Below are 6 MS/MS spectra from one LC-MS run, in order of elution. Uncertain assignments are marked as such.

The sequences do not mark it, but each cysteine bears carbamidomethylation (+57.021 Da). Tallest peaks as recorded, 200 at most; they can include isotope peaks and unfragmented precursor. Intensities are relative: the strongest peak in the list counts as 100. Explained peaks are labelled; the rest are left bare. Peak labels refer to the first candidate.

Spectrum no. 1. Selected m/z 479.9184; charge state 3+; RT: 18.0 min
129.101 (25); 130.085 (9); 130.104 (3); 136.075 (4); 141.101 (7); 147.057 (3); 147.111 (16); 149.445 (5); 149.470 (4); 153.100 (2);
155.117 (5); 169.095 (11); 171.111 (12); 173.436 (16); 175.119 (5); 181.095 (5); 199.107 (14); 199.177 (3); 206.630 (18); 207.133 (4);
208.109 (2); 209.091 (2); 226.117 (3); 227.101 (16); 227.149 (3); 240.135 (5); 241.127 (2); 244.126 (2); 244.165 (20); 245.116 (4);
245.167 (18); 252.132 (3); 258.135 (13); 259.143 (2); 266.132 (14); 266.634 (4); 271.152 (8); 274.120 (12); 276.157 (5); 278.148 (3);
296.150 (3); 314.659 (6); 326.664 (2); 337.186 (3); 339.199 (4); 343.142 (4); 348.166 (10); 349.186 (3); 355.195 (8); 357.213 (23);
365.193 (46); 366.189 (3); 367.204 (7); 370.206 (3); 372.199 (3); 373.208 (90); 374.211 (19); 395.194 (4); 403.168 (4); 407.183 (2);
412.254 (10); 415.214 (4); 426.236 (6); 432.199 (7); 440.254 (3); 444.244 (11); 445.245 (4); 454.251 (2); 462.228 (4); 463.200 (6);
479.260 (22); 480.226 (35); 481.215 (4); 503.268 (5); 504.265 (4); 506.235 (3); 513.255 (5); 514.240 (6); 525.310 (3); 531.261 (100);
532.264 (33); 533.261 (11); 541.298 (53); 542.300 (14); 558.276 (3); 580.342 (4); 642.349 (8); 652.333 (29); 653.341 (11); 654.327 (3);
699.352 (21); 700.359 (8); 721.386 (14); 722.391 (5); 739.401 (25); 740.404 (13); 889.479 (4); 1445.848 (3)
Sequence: unknown

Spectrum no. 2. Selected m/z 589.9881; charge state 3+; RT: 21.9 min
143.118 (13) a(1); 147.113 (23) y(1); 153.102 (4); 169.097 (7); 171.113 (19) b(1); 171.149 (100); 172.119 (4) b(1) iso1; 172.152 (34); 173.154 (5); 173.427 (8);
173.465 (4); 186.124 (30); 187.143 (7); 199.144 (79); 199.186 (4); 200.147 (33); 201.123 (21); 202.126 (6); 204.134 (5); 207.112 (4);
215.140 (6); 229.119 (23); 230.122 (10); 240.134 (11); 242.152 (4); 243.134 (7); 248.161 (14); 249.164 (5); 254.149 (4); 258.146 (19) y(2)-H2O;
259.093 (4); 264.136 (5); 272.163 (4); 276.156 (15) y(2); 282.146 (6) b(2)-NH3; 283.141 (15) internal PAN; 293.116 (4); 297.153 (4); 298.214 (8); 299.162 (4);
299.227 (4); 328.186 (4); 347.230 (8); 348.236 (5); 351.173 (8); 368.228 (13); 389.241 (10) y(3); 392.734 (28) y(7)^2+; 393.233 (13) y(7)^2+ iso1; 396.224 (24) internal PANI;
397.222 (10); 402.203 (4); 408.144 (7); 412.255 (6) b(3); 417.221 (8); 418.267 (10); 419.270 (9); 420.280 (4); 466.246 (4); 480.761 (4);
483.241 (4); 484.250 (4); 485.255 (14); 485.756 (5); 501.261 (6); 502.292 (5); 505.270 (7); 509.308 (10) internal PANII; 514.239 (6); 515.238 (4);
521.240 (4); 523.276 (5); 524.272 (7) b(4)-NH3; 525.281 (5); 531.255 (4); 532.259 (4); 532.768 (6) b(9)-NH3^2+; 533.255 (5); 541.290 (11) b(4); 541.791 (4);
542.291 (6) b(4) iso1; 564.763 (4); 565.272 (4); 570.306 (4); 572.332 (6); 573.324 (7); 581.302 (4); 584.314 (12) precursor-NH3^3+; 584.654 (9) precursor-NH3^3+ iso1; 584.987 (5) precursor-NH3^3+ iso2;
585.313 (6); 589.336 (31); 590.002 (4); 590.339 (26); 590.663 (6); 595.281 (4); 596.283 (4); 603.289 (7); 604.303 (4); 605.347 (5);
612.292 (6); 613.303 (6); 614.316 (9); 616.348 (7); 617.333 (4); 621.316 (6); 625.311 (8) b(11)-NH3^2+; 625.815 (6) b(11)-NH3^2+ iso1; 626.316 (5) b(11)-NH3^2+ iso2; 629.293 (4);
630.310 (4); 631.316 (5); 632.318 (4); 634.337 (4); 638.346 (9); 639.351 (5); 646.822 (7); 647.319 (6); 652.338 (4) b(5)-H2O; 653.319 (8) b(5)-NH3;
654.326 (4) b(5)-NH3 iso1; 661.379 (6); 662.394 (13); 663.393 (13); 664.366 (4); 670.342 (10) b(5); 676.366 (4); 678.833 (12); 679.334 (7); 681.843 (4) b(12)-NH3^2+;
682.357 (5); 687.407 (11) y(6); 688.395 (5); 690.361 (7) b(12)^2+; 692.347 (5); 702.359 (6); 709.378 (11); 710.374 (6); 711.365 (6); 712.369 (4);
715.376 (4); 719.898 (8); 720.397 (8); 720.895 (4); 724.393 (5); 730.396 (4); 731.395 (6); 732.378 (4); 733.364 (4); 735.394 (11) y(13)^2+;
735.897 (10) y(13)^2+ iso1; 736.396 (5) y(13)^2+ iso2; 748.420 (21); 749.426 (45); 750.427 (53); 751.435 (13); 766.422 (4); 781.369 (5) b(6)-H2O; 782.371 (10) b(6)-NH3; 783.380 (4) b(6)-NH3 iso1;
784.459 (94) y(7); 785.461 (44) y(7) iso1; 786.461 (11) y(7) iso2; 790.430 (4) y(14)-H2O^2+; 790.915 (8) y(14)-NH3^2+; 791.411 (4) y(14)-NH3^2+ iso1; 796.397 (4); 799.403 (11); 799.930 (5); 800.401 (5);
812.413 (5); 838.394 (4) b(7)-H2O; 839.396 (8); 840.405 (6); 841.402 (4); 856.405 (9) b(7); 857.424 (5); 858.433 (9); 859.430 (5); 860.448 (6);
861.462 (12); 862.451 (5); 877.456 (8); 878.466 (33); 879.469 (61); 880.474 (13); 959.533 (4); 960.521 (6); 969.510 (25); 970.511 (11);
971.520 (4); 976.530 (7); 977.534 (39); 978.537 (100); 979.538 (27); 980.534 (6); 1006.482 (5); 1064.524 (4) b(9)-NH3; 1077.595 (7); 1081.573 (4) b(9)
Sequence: [Acetyl]-KQLEEEGKPANIIEK [0.90]
Precursor mass error: +0.6 ppm | Species: Fusobacterium nucleatum

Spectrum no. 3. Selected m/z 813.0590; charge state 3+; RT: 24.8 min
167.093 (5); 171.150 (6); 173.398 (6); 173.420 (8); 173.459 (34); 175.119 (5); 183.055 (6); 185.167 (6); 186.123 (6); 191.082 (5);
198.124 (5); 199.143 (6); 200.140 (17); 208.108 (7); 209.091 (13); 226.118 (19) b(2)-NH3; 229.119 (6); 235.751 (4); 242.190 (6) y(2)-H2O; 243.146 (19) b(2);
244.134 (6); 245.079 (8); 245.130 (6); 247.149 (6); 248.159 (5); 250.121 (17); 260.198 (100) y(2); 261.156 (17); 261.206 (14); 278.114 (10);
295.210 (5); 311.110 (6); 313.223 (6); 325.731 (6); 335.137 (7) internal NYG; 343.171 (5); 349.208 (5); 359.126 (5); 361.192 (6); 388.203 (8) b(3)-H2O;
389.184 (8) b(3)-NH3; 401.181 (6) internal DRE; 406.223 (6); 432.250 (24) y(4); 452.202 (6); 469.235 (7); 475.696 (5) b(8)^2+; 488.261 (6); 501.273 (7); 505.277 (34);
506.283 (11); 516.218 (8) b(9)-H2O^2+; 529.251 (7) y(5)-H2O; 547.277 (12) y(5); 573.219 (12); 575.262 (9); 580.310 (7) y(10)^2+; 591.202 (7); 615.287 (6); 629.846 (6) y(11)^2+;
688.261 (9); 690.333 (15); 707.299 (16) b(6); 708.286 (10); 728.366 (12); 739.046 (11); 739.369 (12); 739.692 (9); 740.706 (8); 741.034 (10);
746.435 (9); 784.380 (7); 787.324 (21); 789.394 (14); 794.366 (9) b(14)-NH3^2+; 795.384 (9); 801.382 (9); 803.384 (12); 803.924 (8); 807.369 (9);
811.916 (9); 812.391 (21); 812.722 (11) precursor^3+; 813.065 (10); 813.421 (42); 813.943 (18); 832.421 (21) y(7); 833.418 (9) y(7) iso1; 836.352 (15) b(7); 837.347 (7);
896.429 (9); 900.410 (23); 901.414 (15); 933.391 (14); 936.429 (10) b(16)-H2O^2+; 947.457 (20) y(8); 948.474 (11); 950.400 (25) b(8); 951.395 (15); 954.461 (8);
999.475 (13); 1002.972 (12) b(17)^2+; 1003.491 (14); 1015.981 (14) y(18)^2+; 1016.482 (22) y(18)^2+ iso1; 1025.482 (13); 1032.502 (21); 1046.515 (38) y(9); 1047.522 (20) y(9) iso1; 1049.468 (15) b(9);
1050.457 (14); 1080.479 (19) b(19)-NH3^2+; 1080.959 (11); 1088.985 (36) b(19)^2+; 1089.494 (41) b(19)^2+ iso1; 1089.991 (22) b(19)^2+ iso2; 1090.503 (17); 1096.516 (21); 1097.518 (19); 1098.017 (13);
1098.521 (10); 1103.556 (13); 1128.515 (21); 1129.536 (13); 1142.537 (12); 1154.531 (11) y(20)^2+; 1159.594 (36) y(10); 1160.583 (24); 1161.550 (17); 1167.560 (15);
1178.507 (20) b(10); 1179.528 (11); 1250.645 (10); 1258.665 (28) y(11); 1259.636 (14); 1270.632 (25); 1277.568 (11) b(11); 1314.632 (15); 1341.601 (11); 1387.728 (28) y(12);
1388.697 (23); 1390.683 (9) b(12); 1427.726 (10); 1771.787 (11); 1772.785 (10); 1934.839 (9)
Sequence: KNYGEDENVEVIVDREN[Deamidated]GDIK at M+1 [0.85]; else another sequence or form [0.15]
Species: Fusobacterium nucleatum

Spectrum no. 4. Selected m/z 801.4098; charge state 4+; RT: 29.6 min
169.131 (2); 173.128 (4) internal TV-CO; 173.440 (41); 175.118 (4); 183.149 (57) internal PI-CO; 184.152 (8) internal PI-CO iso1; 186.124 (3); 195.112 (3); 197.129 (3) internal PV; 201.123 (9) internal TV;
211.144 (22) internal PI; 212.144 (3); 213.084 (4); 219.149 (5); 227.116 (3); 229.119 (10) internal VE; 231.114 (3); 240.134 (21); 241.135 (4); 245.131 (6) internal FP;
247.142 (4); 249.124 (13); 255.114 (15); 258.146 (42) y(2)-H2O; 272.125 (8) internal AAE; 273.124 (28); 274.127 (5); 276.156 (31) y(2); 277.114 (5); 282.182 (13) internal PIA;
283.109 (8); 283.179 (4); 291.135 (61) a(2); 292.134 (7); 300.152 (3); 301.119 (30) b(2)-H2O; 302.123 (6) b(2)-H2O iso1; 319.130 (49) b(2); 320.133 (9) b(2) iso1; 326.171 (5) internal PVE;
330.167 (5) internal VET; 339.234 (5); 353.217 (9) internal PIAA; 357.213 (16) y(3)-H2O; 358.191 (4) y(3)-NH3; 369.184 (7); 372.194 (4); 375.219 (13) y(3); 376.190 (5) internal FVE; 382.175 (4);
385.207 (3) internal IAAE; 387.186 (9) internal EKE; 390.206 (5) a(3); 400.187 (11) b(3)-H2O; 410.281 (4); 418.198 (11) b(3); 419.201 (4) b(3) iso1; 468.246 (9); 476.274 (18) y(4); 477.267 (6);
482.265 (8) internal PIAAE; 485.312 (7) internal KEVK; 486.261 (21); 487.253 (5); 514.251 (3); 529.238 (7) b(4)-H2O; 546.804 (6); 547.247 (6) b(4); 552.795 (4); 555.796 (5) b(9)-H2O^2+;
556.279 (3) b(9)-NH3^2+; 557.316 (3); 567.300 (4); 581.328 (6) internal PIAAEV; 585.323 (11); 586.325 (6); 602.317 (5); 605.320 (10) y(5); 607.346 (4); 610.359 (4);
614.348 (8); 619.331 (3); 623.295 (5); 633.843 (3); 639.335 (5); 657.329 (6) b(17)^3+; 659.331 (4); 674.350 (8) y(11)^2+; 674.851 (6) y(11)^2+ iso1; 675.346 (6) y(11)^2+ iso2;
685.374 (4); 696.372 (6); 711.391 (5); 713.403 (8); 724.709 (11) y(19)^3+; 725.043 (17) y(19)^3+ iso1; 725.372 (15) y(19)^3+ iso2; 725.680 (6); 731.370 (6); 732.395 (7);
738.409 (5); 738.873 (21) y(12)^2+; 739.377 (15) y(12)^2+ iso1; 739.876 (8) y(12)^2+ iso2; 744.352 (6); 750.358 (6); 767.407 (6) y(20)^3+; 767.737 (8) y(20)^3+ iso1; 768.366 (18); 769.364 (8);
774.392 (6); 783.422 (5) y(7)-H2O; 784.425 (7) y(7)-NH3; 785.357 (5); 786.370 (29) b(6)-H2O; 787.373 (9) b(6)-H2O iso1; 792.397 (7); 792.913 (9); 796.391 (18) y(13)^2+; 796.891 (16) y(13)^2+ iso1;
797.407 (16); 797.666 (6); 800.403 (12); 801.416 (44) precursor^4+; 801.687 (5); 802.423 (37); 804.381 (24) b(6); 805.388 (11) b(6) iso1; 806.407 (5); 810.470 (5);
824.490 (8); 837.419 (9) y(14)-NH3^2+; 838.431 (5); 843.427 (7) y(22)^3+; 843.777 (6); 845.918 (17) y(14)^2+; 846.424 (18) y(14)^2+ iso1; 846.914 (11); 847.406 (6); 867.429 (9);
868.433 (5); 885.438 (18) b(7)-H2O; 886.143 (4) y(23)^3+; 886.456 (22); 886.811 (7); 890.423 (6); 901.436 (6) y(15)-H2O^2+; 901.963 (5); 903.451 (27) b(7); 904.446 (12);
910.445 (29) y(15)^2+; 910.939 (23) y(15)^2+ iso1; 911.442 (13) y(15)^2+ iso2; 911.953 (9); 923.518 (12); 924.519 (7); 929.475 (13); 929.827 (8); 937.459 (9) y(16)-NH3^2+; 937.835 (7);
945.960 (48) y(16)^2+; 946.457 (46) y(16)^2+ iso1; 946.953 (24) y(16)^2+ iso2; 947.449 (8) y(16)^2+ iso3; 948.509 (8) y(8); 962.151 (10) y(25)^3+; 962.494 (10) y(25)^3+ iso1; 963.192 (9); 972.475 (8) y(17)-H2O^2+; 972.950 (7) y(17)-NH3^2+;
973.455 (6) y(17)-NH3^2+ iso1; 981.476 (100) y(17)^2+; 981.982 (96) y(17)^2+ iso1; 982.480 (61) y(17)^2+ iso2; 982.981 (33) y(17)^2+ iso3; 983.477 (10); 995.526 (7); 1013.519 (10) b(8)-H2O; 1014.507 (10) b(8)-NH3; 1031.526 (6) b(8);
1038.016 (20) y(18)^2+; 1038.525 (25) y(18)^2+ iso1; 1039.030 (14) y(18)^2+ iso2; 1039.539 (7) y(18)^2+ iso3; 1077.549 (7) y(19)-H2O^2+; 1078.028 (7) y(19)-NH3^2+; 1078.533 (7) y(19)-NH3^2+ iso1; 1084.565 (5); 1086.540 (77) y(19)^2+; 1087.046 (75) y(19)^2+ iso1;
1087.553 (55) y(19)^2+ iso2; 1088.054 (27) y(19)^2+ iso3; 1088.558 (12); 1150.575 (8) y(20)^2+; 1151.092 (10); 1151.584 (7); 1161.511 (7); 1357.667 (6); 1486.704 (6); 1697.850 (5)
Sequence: [Acetyl]-EFVEKEVKPIAAEVDENERFPVETVEK [0.80]; else another sequence or form [0.20]

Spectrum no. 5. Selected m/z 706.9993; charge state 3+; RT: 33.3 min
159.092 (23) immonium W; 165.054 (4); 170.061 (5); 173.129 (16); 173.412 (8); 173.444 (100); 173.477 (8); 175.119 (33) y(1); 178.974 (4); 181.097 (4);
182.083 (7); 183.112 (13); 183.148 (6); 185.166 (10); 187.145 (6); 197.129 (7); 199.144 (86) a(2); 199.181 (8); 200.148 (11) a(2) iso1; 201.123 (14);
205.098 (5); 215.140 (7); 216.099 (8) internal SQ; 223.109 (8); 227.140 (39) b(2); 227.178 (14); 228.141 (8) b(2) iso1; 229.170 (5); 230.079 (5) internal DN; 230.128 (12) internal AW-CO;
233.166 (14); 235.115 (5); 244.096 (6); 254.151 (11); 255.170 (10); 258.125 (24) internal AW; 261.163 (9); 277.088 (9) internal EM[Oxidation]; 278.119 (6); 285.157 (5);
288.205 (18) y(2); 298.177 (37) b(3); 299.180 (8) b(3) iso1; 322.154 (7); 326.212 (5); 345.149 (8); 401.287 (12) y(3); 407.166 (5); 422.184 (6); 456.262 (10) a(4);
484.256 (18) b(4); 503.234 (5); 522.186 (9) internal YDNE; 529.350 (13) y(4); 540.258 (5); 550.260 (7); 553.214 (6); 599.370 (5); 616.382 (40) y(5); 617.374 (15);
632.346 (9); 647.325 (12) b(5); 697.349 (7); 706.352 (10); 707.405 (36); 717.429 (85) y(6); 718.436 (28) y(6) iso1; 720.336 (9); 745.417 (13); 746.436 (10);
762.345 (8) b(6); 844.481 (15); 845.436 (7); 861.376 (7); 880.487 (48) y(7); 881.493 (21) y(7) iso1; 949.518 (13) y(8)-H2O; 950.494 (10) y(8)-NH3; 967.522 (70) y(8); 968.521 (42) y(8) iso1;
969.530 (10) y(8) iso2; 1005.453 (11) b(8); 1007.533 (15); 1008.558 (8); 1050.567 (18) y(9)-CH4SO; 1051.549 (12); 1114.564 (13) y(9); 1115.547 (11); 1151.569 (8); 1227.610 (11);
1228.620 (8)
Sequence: [Delta:H(2)C(2)]-TVAWYDNEM[Oxidation]SYTSQLIR [0.75]; else another sequence or form [0.25]

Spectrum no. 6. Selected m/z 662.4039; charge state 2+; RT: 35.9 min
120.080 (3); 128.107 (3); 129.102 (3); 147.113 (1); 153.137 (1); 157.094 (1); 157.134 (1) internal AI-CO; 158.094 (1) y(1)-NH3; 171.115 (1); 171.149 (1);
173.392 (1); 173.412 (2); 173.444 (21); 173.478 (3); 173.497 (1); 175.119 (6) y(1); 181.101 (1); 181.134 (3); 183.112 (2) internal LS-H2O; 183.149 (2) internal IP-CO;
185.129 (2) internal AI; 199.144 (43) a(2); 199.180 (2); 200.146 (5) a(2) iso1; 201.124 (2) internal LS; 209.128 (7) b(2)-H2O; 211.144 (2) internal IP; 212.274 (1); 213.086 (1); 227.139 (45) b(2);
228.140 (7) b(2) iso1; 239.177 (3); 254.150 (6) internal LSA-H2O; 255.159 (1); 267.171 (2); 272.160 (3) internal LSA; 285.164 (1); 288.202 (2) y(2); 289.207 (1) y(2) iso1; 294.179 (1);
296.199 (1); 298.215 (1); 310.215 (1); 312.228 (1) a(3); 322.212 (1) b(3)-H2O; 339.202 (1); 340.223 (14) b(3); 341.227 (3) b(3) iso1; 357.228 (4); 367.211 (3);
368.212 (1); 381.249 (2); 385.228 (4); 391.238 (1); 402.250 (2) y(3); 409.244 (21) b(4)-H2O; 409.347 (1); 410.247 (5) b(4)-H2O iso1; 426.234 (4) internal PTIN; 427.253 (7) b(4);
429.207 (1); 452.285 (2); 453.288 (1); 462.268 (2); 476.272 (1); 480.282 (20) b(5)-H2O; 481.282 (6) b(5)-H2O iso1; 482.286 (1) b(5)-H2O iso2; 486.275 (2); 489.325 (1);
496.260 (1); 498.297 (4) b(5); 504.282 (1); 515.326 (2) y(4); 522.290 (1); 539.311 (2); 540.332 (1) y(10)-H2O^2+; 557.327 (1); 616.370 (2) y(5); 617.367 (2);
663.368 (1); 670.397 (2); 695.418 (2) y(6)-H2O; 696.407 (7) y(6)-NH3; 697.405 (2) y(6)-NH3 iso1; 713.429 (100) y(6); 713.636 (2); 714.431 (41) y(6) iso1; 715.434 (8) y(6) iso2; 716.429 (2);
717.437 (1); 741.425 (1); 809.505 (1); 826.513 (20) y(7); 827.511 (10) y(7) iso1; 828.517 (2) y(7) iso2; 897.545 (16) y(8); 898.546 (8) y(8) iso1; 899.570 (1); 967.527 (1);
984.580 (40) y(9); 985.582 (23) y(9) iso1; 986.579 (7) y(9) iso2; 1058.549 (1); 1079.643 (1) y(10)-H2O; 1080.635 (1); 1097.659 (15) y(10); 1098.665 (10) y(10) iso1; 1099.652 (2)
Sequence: [Acetyl]-ALLSAIPTINIR [0.80]; else another sequence or form [0.20]

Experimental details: Organism(s): Fusobacterium nucleatum subsp. nucleatum ATCC 23726. Recorded for this sample: strain: ATCC 23726. The digestion used trypsin. MS/MS on Orbitrap Fusion, fragmentation by HCD.